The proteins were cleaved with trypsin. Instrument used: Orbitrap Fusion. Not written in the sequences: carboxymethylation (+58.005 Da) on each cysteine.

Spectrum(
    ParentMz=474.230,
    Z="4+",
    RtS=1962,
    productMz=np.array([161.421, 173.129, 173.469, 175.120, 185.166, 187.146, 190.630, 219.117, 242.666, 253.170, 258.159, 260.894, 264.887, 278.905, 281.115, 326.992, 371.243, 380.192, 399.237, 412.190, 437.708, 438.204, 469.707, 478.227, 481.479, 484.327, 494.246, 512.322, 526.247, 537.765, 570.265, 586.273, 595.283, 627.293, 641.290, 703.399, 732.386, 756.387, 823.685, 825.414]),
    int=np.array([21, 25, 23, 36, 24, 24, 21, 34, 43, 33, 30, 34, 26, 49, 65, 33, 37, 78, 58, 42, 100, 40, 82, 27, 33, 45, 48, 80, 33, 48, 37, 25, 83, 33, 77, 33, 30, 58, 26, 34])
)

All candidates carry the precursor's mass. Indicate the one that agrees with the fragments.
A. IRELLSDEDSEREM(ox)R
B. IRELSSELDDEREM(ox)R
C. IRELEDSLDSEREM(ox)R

IRELEDSLDSEREM(ox)R, candidate C. b and y ions matched to peaks: 5 for A, 3 for B and 7 for C.

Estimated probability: 0.99
Assignments: 175.120 [y1 +R] | 412.190 [y6^2] | 469.707 [y7^2 +D] | 526.247 [y8^2 +L] | 399.237 [b3 +IRE] | 512.322 [b4 +L] | 756.387 [b6 +ED] | 258.159 [y2-CH4SO] | 380.192 [y6-CH4SO^2] | 437.708 [y7-CH4SO^2] | 494.246 [y8-CH4SO^2] | 253.170 [b2-NH3] | 825.414 [b7-H2O] | 371.243 [a3] | 484.327 [a4]